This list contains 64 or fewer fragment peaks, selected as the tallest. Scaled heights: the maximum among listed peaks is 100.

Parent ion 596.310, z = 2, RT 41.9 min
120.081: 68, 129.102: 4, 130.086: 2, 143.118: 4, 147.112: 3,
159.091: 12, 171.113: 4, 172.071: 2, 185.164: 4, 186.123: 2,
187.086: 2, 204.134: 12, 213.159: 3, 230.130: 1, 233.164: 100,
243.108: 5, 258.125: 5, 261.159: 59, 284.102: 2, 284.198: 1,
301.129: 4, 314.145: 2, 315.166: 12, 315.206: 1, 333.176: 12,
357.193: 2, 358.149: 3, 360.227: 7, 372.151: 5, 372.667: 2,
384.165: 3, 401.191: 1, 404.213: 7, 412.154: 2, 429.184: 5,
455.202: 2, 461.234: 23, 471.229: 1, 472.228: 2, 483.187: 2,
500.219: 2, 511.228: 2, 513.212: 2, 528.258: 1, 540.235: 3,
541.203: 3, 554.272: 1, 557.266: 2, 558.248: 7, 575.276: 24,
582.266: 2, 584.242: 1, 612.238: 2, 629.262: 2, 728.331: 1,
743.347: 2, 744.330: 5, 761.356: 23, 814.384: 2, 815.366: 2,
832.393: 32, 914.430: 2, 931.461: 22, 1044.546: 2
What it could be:
#1 FLVAWNGAEGK: 0.99
Modifications: none | Share of listed intensity explained: 92% | Bonds covered: 10 of 10 | Stretches of unproven order: none
Peak labels:
- y1, 147.112
- y2, 204.134
- y3, 333.176
- y4, 404.213
- y5, 461.234
- y6, 575.276
- y7, 761.356
- y8, 832.393
- y9, 931.461
- y10, 1044.546
- b2, 261.159
- b3, 360.227
- y1-H2O, 129.102
- y1-NH3, 130.086
- y2-H2O, 186.123
- y3-H2O, 315.166
- y6-H2O, 557.266
- y6-NH3, 558.248
- y7-H2O, 743.347
- y7-NH3, 744.330
- y7-NH3(2+), 372.667
- y8-H2O, 814.384
- y8-NH3, 815.366
- y9-NH3, 914.430
- a2, 233.164
- int(VA-CO), 143.118
- int(VA), 171.113
- int(NG), 172.071
- int(LV-CO), 185.164
- int(LV), 213.159
- int(AW-CO), 230.130
- int(NGA), 243.108
- int(AW), 258.125
- int(LVA), 284.198
- int(WN), 301.129
- int(VAW), 357.193
- int(WNG), 358.149
- int(NGAE), 372.151
- int(AWNG), 429.184
- immonium F, 120.081
- immonium W, 159.091

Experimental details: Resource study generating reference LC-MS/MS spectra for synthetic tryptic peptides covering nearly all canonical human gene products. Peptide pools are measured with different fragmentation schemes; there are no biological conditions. Frag. method: HCD. These are synthetic peptides, not a digest.